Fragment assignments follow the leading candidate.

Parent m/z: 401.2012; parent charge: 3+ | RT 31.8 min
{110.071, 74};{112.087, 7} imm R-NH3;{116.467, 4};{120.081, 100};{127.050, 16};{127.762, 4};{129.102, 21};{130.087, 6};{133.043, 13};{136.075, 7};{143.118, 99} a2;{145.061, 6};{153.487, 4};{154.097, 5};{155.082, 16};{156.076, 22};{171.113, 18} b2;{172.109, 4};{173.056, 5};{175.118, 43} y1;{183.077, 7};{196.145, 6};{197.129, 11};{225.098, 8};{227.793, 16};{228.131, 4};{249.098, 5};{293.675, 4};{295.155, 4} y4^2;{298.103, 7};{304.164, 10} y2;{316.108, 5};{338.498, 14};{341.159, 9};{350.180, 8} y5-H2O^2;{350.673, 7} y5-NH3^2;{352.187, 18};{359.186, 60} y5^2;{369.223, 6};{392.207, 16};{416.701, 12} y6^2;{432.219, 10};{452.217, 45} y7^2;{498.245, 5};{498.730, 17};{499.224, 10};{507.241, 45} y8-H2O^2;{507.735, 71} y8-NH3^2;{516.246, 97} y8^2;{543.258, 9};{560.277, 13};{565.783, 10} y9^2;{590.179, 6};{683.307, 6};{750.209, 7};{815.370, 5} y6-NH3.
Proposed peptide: AVQADQERER
Certainty: 99%
Also possible: none
Modifications: none
Monoisotopic mass: 1200.5847 Da
Mass error: -2.4 ppm
Intensity explained: 51%
Backbone bonds with an ion: 8 of 9
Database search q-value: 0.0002
From protein: Leucine-rich repeat-containing protein 59 (Lrrc59, Q922Q8)
Position in protein: 150-159
Taxon: Mus musculus

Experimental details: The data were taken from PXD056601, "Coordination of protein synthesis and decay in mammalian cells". Derived from Mus musculus. The proteins were cleaved with trypsin. The peptide ions were fragmented by HCD; the mass spectrometer was Orbitrap Exploris 480.